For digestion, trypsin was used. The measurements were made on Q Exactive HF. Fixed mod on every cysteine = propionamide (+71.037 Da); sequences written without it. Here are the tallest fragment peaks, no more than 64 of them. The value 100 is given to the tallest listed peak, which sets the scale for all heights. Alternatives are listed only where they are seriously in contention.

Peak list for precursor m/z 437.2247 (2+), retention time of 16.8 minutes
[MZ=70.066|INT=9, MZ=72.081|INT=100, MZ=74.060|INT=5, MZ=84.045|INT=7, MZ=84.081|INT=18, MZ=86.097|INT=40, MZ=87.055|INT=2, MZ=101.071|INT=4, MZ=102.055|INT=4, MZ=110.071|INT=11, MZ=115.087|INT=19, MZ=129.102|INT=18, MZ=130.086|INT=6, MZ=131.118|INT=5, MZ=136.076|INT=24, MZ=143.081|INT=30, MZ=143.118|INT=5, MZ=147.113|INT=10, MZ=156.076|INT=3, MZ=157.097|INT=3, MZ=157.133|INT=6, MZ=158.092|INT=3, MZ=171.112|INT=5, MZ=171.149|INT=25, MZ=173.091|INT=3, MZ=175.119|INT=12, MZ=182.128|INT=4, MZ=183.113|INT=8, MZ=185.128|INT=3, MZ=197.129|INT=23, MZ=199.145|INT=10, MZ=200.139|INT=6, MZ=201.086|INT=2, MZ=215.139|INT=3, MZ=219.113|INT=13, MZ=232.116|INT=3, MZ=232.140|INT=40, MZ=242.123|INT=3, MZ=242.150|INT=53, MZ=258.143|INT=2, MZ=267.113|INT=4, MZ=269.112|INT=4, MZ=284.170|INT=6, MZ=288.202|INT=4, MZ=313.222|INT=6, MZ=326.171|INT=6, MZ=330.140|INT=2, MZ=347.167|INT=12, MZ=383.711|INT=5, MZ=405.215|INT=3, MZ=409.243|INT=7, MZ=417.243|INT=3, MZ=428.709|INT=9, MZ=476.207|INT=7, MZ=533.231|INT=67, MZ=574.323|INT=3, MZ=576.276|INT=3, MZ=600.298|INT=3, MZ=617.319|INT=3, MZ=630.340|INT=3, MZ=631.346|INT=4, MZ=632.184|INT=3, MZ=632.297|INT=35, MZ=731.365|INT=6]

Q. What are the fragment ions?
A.
175.119	y1 +R
232.140	y2 +G
347.167	y3 +N(deam)
476.207	y4 +E
533.231	y5 +G
632.297	y6 +V
731.365	y7 +V
143.081	b2 +AA
242.150	b3 +V
158.092	y1-17
330.140	y3-17
115.087	a2
428.709	prec-17^2
129.102	int. VG-28
143.118	int. AV-28
157.097	int. VG
171.112	int. AV
171.149	int. VV-28
199.145	int. VV
72.081	immonium V
84.045	immonium E-18
102.055	immonium E

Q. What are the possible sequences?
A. AAVVGEN(deam)GR (99%)

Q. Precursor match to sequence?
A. The expected m/z is 437.2249, making the error -0.4 ppm.